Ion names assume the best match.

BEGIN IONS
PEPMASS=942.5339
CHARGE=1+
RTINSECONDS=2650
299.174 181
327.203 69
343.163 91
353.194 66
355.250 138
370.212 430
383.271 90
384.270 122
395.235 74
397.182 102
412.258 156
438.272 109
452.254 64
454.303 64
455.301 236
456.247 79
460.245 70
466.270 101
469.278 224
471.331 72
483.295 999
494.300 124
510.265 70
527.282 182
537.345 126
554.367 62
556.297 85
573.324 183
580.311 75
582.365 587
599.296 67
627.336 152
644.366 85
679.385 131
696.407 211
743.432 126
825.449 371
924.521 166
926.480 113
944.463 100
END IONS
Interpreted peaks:
m/z 460.245: y4
m/z 573.324: y5 +L
m/z 644.366: y6 +A
m/z 743.432: y7 +V
m/z 299.174: b3 +AQV
m/z 370.212: b4 +A
m/z 483.295: b5 +L
m/z 582.365: b6 +V
m/z 696.407: b7 +N
m/z 825.449: b8 +E
m/z 343.163: y3-H2O
m/z 556.297: y5-NH3
m/z 627.336: y6-NH3
m/z 466.270: b5-NH3
m/z 679.385: b7-NH3
m/z 455.301: a5
m/z 554.367: a6
m/z 924.521: precursor-H2O
m/z 327.203: int. LVN
m/z 383.271: int. VALV
m/z 412.258: int. QVAL
m/z 456.247: int. LVNE
Top candidate: AQVALVNEV [99%]
Mass error: +8.9 ppm; Bond coverage: 7 of 8; From protein: E3 ubiquitin-protein ligase HUWE1 (HUWE1, Q7Z6Z7); Protein positions: 2148-2156; Species: Homo sapiens; Order not shown by the fragments: A1-Q2

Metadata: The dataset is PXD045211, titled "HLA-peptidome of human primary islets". The specimen is from Homo sapiens. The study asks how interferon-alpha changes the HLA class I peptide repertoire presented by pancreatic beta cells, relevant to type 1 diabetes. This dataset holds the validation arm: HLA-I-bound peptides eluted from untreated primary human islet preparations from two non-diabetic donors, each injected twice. Islets lysed by bead beating in IGEPAL buffer; HLA-I complexes immunoprecipitated with W6/32 beads, peptides acid-eluted, 5 kDa filtered, C18 cleaned; nanoElute Aurora C18 60 min gradient on timsTOF SCP, DDA-PASEF. Experimental condition: material: pancreatic islets; clinical group: non-diabetic donor; treatment: none (untreated); extract: HLA class I-bound peptides (W6/32 immunoprecipitation). These are peptides measured without any protease digest. The data come from timsTOF SCP.